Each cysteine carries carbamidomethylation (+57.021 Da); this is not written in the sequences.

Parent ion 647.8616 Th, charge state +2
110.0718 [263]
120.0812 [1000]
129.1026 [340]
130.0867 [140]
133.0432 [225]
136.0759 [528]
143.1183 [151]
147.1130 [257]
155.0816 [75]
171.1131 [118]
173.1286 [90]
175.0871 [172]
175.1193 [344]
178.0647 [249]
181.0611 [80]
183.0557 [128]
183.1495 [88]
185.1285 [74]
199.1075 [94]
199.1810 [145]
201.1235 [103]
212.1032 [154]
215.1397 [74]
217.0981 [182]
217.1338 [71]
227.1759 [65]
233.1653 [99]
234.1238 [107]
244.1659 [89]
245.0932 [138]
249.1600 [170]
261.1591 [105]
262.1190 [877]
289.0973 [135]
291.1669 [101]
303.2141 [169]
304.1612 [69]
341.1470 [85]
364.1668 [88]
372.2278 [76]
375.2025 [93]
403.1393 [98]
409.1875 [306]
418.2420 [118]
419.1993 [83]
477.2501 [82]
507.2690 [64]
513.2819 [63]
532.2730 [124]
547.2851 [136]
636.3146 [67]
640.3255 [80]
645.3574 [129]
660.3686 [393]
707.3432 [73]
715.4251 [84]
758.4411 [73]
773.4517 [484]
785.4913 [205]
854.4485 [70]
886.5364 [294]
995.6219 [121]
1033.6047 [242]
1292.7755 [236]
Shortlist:
1) FNFLILEDRK, tentative
2) FNFLLLEDRK, tentative
The I/L forms fit the peaks equally well.
Explained peaks under the best match:
120.0812 → Imm-F
262.1190 → b2
773.4517 → y6
660.3686 → y5
129.1026 → y1-18
409.1875 → b3
886.5364 → y7
147.1130 → y1
1033.6047 → y8
303.2141 → y2
199.1810 → internal LI-28
130.0867 → y1-17
245.0932 → b2-17
547.2851 → y4
418.2420 → y3
234.1238 → a2
261.1591 → internal FL
233.1653 → internal FL-28
375.2025 → internal NFL
227.1759 → internal LI

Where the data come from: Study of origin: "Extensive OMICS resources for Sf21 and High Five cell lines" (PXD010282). The study's record names Spodoptera frugiperda and Trichoplusia ni. Recorded for this sample: strain: Sf21; material: cells; extract: tryptic peptides, high pH reversed-phase prefractionated; method: MaxQuant Andromeda peak list, HCD FTMS. Proteins were subjected to digestion with trypsin. Note that fragments of known charge are reported as if singly charged.